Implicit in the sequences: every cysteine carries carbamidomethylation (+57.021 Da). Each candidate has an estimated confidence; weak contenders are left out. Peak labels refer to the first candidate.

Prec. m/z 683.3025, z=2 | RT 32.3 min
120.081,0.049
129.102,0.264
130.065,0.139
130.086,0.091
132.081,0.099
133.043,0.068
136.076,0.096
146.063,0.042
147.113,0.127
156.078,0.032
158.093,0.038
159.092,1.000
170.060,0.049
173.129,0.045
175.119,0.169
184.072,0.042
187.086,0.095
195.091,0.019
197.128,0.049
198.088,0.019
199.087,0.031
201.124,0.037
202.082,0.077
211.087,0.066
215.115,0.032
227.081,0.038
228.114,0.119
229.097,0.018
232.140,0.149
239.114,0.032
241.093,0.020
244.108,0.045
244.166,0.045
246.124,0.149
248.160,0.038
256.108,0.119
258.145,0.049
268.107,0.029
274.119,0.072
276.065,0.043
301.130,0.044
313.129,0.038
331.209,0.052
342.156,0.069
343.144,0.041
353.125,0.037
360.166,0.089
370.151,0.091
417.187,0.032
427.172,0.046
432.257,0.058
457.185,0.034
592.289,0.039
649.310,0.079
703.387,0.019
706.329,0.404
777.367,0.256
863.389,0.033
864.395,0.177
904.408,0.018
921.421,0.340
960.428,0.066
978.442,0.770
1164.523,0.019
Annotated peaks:
| m/z | ion |
|---|---|
| 133.043 | Imm-C(cam) |
| 158.093 | y1-NH3 |
| 159.092 | Imm-W |
| 173.129 | TV-CO internal |
| 175.119 | y1 |
| 184.072 | b3-H2O |
| 201.124 | TV internal |
| 202.082 | b3 |
| 215.115 | y2-NH3 |
| 232.140 | y2 |
| 244.108 | WG internal |
| 246.124 | SW-CO internal |
| 256.108 | SW-H2O internal |
| 258.145 | TVG internal |
| 274.119 | SW internal |
| 301.130 | WGG internal |
| 331.209 | y3 |
| 370.151 | b4-H2O |
| 427.172 | b5-H2O |
| 432.257 | y4 |
| 592.289 | y5 |
| 649.310 | y6 |
| 706.329 | y7 |
| 777.367 | y8 |
| 864.395 | y9 |
| 921.421 | y10 |
| 960.428 | y11-H2O |
| 978.442 | y11 |
| 1164.523 | y12 |
Suggested sequence: GGSWGGSAGGCTVGR, 0.99
Mods: only the fixed ones; Molecular formula: C54H84N20O20S; Theoretical neutral mass: 1364.5891 Da; Mass error: +1.0 ppm; Taxon: Treponema denticola; Neutral mass: 1364.590 Da; Residues the ladder does not order: G1-S3

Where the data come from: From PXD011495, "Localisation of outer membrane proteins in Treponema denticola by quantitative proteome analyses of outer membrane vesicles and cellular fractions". Species of origin: Treponema denticola ATCC 35405. Sample details: strain: ATCC 35405. The sample was digested using trypsin. Instrument = Q Exactive.